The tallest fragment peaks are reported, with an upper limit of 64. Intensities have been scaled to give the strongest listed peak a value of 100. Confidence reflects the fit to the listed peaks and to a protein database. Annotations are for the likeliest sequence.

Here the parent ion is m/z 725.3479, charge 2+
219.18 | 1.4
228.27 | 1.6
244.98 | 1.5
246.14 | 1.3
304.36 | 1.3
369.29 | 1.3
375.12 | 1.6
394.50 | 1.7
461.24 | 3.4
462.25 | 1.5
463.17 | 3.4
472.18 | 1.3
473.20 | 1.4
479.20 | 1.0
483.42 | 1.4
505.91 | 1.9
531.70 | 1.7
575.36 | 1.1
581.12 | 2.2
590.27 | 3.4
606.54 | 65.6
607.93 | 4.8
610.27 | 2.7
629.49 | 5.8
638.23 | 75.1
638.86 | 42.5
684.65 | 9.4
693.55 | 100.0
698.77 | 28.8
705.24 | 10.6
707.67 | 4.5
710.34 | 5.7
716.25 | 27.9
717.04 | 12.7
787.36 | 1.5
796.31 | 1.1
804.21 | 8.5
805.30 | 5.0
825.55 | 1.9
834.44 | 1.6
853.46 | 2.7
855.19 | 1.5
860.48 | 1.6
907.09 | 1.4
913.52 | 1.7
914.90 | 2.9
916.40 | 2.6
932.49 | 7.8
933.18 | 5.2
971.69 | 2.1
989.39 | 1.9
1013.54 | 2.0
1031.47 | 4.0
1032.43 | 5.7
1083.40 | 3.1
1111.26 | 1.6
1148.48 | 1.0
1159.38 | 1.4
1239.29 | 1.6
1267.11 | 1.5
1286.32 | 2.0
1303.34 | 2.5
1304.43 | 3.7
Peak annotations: 461.24 y4; 462.25 y4 isotope; 590.27 y5; 638.23 y11^2; 705.24 y6; 716.25 parent-H2O^2; 804.21 y7; 805.30 y7 isotope; 932.49 y8; 989.39 b9; 1031.47 y9
Proposed peptides:
- SSPM[+15.9949]VQVDEKGEK, probability 99%
Modified residues: oxidation on M4
Calculated mass: 1448.6817 Da
Error: -0.3 ppm
Bond coverage: 7 of 12
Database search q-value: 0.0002
Source protein: La-related protein 4 (LARP4, Q71RC2)

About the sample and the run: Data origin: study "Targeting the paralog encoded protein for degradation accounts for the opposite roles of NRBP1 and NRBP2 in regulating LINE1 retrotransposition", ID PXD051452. Sample origin: Homo sapiens. Recorded for this sample: strain: MCF-7; material: cells; extract: immunoprecipitate, in-gel trypsin digest. Peptides were produced with trypsin as the protease. MS2 resolution: low (0.5 m/z tolerance).